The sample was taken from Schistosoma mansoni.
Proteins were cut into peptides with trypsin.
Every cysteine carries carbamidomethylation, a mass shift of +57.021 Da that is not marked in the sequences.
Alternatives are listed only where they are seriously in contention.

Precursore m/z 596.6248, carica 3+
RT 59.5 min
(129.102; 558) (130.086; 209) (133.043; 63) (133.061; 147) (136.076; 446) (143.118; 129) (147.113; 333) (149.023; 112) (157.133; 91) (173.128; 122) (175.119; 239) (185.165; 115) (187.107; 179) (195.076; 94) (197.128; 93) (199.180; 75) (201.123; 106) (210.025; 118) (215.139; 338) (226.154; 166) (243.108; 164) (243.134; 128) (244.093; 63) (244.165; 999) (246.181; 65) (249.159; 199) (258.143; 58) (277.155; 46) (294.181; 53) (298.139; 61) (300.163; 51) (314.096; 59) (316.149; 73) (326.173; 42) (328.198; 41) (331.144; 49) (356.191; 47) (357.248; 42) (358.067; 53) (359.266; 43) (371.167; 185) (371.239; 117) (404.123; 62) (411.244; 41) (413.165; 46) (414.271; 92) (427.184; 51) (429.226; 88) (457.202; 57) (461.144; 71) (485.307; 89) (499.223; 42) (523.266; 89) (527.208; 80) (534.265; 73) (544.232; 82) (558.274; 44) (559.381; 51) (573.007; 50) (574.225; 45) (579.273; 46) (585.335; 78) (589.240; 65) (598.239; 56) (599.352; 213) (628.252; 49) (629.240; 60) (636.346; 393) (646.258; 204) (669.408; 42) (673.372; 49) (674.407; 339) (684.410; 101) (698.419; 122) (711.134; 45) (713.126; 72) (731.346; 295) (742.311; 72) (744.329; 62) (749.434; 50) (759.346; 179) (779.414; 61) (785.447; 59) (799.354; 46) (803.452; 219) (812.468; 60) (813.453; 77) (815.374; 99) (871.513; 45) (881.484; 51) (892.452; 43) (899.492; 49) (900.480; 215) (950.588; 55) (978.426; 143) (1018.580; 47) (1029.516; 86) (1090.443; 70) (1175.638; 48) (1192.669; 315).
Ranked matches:
1) GKNECGIESDVNAGIPK: 99%
Modifications: only the fixed ones
Chemical formula: C73H122N22O28S
Precursor mass error: +0.3 ppm
Bond coverage: 13 of 16
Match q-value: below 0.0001
Protein match: Cathepsin B-like cysteine proteinase (cb2, Q95PM1)
Organism: Schistosoma mansoni
Residues whose order the peaks leave open: G1-N3, E4-C5
Assignments:
244.165: y(2)
129.102: y(1)-H2O
147.113: y(1)
731.346: a(7)
900.480: y(9)
599.352: y(6)
130.086: y(1)-NH3
646.258: b(6)
371.167: b(7)-H2O++
759.346: b(7)
226.154: y(2)-H2O
243.108: int NAG
698.419: y(7)
414.271: y(4)
485.307: y(5)
1029.516: y(10)
813.453: y(8)
742.311: b(7)-NH3
461.144: int NECG
1090.443: b(10)
589.240: b(5)
133.043: immonium C(cam)
404.123: int NEC
629.240: b(6)-NH3
300.163: b(3)
628.252: b(6)-H2O
331.144: int CGI
356.191: int NAGI
357.248: y(3)